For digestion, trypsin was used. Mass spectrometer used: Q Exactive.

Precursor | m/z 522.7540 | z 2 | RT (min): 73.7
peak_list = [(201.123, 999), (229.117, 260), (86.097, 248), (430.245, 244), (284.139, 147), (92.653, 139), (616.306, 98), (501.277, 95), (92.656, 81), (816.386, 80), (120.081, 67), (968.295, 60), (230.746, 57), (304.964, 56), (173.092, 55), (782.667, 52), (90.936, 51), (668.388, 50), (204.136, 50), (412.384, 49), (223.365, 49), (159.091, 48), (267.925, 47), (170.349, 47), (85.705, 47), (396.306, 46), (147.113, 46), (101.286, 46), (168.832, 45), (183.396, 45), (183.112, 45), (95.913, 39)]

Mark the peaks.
[(147.11, "y1 +K"), (430.25, "y3 +PW"), (501.28, "y4 +A"), (616.31, "y5 +D"), (816.39, "y7 +AE"), (229.12, "b2 +DL"), (201.12, "a2"), (284.14, "internal PW"), (86.10, "imm(L/I)"), (159.09, "imm(W)")]

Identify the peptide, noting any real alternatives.
DLAEDAPWK [0.99]

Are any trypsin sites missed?
None present.

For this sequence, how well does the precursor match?
The deviation from the calculated m/z of 522.7535 is +1.0 ppm.

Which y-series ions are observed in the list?
y1, y3, y4, y5 and y7.

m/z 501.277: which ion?
At m/z 501.277: y4, corresponding to the last 4 residues (APWK), charge 1+.